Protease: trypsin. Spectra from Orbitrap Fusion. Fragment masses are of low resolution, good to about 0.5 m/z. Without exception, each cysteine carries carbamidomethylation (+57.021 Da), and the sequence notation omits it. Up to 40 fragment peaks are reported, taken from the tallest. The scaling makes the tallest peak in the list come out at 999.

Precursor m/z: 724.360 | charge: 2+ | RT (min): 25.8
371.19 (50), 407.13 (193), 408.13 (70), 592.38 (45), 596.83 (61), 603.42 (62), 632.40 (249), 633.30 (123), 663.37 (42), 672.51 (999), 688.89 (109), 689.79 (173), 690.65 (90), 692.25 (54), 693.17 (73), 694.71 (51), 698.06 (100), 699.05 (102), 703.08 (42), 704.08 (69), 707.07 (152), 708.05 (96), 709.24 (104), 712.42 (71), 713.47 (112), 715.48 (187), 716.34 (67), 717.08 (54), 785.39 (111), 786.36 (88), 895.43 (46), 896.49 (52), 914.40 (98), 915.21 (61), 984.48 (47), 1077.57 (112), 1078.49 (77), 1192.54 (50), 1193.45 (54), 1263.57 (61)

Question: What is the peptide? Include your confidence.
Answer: ALADYESYKPYK
Match confidence: almost certain

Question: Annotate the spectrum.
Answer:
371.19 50 b4
407.13 193 y3
408.13 70 y3 13C
592.38 45 none
596.83 61 y9 2+
603.42 62 none
632.40 249 y10 2+
633.30 123 none
663.37 42 b6
672.51 999 none
688.89 109 y11 2+
689.79 173 none
690.65 90 none
692.25 54 none
693.17 73 none
694.71 51 none
698.06 100 none
699.05 102 none
703.08 42 none
704.08 69 none
707.07 152 none
708.05 96 none
709.24 104 none
712.42 71 none
713.47 112 none
715.48 187 prec-H2O 2+
716.34 67 none
717.08 54 none
785.39 111 y6
786.36 88 none
895.43 46 b8-H2O
896.49 52 y7-H2O
914.40 98 y7
915.21 61 y7 13C
984.48 47 none
1077.57 112 y8
1078.49 77 y8 13C
1192.54 50 y9
1193.45 54 none
1263.57 61 y10

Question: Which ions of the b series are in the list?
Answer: b4 and b6.